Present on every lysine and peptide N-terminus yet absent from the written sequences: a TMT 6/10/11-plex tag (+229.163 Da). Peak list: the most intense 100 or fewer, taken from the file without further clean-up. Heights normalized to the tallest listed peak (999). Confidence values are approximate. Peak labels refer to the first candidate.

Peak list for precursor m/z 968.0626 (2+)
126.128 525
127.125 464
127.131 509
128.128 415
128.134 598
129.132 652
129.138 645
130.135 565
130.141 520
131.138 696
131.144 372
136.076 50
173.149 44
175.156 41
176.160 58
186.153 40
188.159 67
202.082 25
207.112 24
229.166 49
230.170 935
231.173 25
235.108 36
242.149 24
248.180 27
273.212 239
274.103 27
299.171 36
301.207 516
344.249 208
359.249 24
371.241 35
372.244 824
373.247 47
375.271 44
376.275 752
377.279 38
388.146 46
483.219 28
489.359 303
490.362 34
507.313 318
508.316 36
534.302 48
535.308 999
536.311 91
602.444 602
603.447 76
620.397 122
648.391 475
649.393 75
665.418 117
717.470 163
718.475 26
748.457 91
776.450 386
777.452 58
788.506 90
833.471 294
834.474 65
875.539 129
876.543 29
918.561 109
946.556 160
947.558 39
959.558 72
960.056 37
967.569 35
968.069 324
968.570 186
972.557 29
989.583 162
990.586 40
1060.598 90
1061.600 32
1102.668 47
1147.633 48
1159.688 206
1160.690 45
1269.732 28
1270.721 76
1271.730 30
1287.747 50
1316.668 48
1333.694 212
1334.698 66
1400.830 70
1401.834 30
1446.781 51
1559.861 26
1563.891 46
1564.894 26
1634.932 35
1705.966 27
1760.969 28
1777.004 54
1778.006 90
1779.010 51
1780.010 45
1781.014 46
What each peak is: y1+ +K 376.28, y2+ +L 489.36, y3+ +L 602.44, y4+ +D 717.47, y5+ +A 788.51, y6+ +S 875.54, y7+ +N 989.58, y8+ +L 1102.67, y9+ +G 1159.69, y10+ +Q 1287.75, y11+ +L 1400.83, y12+ +Y 1563.89, y13+ +A 1634.93, b1+ +A 301.21, b2+ +A 372.24, b3+ +Y 535.31, b4+ +L 648.39, b5+ +Q 776.45, b6+ +G 833.47, b7+ +L 946.56, b8+ +N 1060.60, b9+ +S 1147.63, b11+ +AD 1333.69, b12+ +L 1446.78, b13+ +L 1559.86, y1-NH3+ 359.25, y7-NH3+ 972.56, y10-H2O+ 1269.73, y10-NH3+ 1270.72, b11-NH3+ 1316.67, a1+ 273.21, a2+ 344.25, a3+ 507.31, a4+ 620.40, a5+ 748.46, a7+ 918.56, prec-NH3++ 959.56, prec++ 968.07, internal NS 202.08, internal AY-CO 207.11, internal AY 235.11, internal LQ 242.15, internal SAD 274.10, internal LQG 299.17, internal NSAD 388.15, Imm-Y 136.08, whole tag 230.17, reporter 126.13, reporter 127.13, reporter 127.13, reporter 128.13, reporter 128.13, reporter 129.13, reporter 129.14, reporter 130.14, reporter 130.14, reporter 131.14, reporter 131.14, whole tag isotope 231.17, b2+ isotope 373.25, y1+ isotope 377.28, y2+ isotope 490.36, a3+ isotope 508.32, b3+ isotope 536.31, y3+ isotope 603.45, b4+ isotope 649.39, y4+ isotope 718.48, b5+ isotope 777.45, b6+ isotope 834.47, y6+ isotope 876.54, b7+ isotope 947.56, prec-NH3++ isotope 960.06, prec++ isotope 968.57, y7+ isotope 990.59, b8+ isotope 1061.60, y9+ isotope 1160.69, y10-NH3+ isotope 1271.73, b11+ isotope 1334.70, y11+ isotope 1401.83, y12+ isotope 1564.89
Rank 1: AAYLQGLNSADLLK
Match probability: 99%
Calculated monoisotopic mass: 1934.1243 Da
Cleavages seen: 13 of 13

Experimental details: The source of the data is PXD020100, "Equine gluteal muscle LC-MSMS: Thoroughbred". The material is from Equus caballus. Sample conditions: strain: Thoroughbred; material: gluteus medius muscle; mixed groups: 5 RER-susceptible and 5 control horses in one TMT11 multiplex. The sample was digested using trypsin. The peptides were measured on Q Exactive HF.